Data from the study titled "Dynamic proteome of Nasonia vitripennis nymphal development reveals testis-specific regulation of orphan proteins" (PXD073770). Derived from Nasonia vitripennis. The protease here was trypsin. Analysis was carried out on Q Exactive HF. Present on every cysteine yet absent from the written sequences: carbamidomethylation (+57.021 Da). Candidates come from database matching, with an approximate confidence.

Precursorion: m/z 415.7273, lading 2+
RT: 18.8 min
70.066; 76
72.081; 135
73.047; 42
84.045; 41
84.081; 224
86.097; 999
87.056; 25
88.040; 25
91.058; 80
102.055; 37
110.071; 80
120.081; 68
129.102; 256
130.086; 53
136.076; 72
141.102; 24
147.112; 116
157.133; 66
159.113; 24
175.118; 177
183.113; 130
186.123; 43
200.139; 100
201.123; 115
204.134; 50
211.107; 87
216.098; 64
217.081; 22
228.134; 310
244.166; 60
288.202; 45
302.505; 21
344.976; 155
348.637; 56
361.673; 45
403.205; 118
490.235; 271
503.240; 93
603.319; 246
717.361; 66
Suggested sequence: LNLSNNR
Confidence: very high
Elemental formula: C33H59N13O12 | Theoretical neutral mass: 829.4406 Da | Error: -0.7 ppm | Explained intensity: 56% | Bonds covered: 5 of 6 | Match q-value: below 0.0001 | Neutral mass: 829.440 Da | Residues the ladder does not order: none
Peak labels: 175.118 (y1) | 403.205 (y3) | 490.235 (y4) | 603.319 (y5) | 717.361 (y6) | 228.134 (b2) | 211.107 (b2-NH3) | 200.139 (a2) | 183.113 (internal LS-H2O) | 201.123 (internal LS) | 86.097 (immonium L/I) | 87.056 (immonium N)